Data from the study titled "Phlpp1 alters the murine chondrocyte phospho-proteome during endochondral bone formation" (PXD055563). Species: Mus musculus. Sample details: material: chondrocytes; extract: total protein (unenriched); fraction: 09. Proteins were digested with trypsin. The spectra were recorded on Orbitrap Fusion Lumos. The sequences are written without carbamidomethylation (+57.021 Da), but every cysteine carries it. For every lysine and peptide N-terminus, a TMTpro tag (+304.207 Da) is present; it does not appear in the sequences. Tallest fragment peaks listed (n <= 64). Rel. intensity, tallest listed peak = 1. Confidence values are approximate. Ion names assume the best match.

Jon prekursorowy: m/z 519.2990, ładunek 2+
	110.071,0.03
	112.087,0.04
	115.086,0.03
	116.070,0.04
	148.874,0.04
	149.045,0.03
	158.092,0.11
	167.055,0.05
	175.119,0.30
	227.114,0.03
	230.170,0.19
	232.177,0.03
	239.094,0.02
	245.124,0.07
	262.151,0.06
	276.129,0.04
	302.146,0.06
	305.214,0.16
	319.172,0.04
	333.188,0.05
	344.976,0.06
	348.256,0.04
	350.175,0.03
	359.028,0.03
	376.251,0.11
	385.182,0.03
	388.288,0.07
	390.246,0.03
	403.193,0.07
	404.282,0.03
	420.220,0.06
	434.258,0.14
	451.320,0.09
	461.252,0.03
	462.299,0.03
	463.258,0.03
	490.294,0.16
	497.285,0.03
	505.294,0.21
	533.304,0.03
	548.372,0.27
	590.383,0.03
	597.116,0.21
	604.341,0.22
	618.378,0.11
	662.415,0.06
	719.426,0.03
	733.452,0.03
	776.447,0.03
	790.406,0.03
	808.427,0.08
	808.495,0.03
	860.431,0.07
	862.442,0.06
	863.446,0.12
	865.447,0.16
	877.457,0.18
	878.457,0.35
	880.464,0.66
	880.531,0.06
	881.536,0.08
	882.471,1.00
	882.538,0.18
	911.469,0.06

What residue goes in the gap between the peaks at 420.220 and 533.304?
Delta = 113.084; match: leucine or isoleucine (L/I) (residue mass 113.084).

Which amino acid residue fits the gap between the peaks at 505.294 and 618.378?
Difference 113.084, in line with leucine or isoleucine (L/I) (residue mass 113.084).

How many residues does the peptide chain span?
It contains 7 residues.

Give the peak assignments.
{"y1+ +R": 175.119, "y2+ +S": 262.151, "y3+ +G": 319.172, "y4+ +T": 420.220, "y5+ +I": 533.304, "y6+ +A": 604.341, "b1+ +E": 434.258, "b2+ +A": 505.294, "b3+ +I": 618.378, "b4+ +T": 719.426, "b5+ +G": 776.447, "y1-NH3+": 158.092, "y2-NH3+": 245.124, "y3-NH3+": 302.146, "y4-NH3+": 403.193, "a3+": 590.383, "immonium R-NH3": 112.087, "tag ion": 305.214}

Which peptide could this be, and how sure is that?
EAITGSR
Est. probability: 99%

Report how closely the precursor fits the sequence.
The calculated m/z is 519.2992, so the error is -0.3 ppm.

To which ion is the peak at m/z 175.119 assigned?
m/z 175.119 = y1+; the last residue (R), charge 1+.

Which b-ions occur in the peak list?
b1, b2, b3, b4 and b5.

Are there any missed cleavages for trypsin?
None.